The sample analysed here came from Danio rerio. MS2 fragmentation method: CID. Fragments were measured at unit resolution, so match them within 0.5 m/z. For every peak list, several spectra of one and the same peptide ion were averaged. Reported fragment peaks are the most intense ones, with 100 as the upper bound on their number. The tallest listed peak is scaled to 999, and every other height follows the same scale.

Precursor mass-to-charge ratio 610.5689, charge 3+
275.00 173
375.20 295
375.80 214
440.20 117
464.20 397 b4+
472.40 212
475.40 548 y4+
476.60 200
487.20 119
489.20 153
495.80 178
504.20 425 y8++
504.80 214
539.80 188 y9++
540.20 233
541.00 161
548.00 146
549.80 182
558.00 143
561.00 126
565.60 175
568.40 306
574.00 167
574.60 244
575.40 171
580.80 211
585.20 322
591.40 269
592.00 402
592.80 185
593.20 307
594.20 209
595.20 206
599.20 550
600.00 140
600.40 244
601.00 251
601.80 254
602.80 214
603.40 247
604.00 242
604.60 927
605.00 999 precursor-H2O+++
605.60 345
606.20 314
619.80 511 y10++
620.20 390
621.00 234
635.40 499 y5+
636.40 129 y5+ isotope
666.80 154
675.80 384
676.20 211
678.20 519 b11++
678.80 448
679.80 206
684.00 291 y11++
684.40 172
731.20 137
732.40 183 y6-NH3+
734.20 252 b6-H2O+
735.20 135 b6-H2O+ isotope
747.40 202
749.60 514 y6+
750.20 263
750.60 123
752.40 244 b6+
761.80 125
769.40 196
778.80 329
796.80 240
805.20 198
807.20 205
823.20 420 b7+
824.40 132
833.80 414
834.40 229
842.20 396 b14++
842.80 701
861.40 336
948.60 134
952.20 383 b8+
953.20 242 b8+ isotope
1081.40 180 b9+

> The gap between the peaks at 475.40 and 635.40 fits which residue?
gap=160.00; residue=cysteine (C) with carbamidomethylation; residue mass=160.03

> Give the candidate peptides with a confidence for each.
GDMC(+57.02)QC(+57.02)AEENC(+57.02)SLQK - very strong

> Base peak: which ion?
At m/z 605.00: precursor-H2O+++, corresponding to the whole peptide after loss of water.

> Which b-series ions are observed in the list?
b4, b6, b7, b8, b9, b11 and b14.

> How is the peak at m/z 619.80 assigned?
The signal at m/z 619.80 corresponds to y10++, namely the last 10 residues (CAEENCSLQK), charge 2+.